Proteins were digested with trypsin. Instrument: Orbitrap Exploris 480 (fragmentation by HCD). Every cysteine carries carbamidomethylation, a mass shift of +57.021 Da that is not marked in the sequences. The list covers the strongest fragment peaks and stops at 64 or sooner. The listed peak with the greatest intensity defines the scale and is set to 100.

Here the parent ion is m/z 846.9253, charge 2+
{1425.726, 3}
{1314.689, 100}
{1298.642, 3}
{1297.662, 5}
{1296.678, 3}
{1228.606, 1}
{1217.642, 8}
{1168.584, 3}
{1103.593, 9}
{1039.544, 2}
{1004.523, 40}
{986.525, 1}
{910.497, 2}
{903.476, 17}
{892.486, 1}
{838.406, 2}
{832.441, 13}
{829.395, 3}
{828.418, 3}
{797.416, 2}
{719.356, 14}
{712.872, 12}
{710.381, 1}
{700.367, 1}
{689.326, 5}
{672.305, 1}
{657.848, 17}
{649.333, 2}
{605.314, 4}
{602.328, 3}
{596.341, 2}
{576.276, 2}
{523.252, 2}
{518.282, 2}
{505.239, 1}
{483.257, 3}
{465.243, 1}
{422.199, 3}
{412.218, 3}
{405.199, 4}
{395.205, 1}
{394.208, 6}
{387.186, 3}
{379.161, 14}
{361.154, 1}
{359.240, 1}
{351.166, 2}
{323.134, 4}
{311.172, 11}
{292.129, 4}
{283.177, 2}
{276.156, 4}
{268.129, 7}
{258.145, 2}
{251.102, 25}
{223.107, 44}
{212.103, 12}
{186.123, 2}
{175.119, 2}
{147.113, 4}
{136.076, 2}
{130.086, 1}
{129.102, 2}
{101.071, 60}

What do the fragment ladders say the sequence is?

Given a precursor m/z of 846.9253 and a charge of 2+, the neutral mass equals 1691.836 Da.

y ladder (C-terminus first), start = water + proton (19.018):
y1 147.113: +128.095 = K
y2 276.156: +129.043 = E
y3 405.199: +129.043 = E
y4 518.282: +113.083 = L/I
y5 605.314: +87.032 = S
y6 719.356: +114.042 = N
y7 832.441: +113.085 = L/I
y8 903.476: +71.035 = A
y9 1004.523: +101.047 = T
y10 1103.593: +99.070 = V
y11 1217.642: +114.049 = N
y12 1314.689: +97.047 = P
Last y -> MH+ (whole peptide): 378.15 = a gap, not read here

From the N-terminus, the b series, with one proton (1.007) as its origin:
b2 251.102: +250.095 = a gap that could be S + Y
b3 379.161: +128.059 = Q
b? 689.326: +310.165 = a gap, not read here

From these steps alone: {250.095}QPNVTALNSLEEK. Read L as L or I.

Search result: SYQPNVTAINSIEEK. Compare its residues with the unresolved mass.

SY weighs 250.095, for the gap of 250.095.
Whole peptide: calculated 1691.837 Da, measured 1691.836.

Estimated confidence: very high
Fragment matches: 147.113 = y1; 276.156 = y2; 405.199 = y3; 518.282 = y4; 605.314 = y5; 719.356 = y6; 832.441 = y7; 903.476 = y8; 1004.523 = y9; 1103.593 = y10; 1217.642 = y11; 1314.689 = y12; 657.848 = y12^2+; 251.102 = b2; 379.161 = b3; 689.326 = b6; 129.102 = y1-18; 130.086 = y1-17; 258.145 = y2-18; 387.186 = y3-18; 1296.678 = y12-18; 1297.662 = y12-17; 649.333 = y12-17^2+; 1425.726 = y13-17; 712.872 = y13-18^2+; 361.154 = b3-18; 223.107 = a2; 351.166 = a3; 838.406 = precursor-17^2+; 212.103 = internal PN; 292.129 = internal YQ; 311.172 = internal PNV; 412.218 = internal PNVT; 483.257 = internal PNVTA; 596.341 = internal PNVTAI; 101.071 = imm(Q); 136.076 = imm(Y)